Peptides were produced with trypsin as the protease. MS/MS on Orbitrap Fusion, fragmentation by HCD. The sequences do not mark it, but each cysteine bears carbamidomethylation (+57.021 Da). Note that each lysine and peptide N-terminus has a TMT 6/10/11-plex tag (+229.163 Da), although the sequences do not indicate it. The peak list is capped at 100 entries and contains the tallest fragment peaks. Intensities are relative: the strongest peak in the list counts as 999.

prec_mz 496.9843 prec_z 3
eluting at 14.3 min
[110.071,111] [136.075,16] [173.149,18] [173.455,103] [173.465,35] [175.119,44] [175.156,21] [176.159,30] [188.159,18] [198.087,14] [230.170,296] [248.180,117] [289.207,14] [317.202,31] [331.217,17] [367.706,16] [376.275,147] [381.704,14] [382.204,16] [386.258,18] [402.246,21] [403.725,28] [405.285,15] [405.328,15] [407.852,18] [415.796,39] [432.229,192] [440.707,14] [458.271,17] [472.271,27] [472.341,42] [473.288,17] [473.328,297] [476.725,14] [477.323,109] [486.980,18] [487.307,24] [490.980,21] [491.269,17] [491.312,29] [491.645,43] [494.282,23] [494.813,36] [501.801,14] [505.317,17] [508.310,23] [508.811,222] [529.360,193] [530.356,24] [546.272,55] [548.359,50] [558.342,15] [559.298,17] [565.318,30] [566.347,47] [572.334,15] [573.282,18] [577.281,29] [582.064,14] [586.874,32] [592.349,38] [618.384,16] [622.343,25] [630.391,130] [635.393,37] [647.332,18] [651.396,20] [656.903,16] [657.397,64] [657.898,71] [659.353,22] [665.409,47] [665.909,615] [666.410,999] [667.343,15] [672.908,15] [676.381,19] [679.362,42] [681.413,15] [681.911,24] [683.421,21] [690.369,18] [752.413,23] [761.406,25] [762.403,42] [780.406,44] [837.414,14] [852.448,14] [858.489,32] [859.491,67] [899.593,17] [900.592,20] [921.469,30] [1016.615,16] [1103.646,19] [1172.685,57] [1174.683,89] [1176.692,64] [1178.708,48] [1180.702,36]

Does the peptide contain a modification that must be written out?
No, none.

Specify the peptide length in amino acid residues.
Peptide length = 7 residues.

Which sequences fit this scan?
SDNIKPK (99%)

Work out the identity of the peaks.
230.170 -> whole tag, 289.207 -> a1, 317.202 -> b1, 376.275 -> y1, 415.796 -> y3++, 432.229 -> b2, 472.341 -> y4++, 473.328 -> y2, 490.980 -> precursor-H2O+++, 491.312 -> precursor-NH3+++, 491.645 -> precursor-NH3+++ iso1, 508.811 -> b5++, 529.360 -> y5++, 546.272 -> b3, 586.874 -> y6++, 659.353 -> b4, 1016.615 -> b5
Further peaks fit a co-eluting peptide: TYAGGTASATK, 3+, precursor 495.95. Ions: 477.323 -> y2, 494.282 -> b2, 548.359 -> y3, 565.318 -> b3, 622.343 -> b4, 635.393 -> y4, 679.362 -> b5, 780.406 -> b6